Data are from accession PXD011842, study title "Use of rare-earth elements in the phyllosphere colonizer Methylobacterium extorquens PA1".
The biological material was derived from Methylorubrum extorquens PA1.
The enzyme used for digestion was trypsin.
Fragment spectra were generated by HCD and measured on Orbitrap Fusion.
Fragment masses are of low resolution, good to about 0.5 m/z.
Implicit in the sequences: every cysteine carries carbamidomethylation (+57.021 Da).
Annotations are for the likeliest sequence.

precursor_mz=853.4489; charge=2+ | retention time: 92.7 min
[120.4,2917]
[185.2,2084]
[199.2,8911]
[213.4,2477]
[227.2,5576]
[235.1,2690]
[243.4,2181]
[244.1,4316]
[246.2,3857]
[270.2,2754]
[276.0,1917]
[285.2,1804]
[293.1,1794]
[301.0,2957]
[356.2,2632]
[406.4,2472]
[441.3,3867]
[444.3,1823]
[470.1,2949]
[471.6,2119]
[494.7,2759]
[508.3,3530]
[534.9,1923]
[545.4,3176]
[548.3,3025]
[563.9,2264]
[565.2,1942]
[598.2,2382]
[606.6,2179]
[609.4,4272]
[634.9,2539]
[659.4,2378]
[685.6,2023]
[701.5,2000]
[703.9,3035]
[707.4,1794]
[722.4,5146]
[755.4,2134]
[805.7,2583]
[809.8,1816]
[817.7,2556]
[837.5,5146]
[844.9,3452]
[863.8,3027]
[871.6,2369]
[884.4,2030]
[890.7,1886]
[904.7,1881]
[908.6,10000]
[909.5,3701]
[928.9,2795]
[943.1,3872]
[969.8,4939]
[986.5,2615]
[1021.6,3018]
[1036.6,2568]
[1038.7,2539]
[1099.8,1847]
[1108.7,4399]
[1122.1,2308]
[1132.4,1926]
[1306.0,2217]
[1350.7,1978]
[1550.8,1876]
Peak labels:
- y3, 508.3
- y4, 609.4
- y5, 722.4
- y6, 837.5
- y7, 908.6
- y8, 1021.6
- y9, 1108.7
- y11, 1350.7
- b2, 227.2
- b3, 356.2
- b4, 470.1
- b5, 598.2
- b6, 685.6
- a2, 199.2
- parent-H2O++, 844.9
- y7 iso1, 909.5
Suggested sequence: LLENQSLADLTWFR, probability 0.99
Formula: C78H120N20O23 | Theoretical neutral mass: 1704.8835 Da | Error: -0.2 ppm | Matched intensity: 36% | Cleavages seen: 10 of 13 | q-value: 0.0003 | Residues the ladder does not order: W12-R14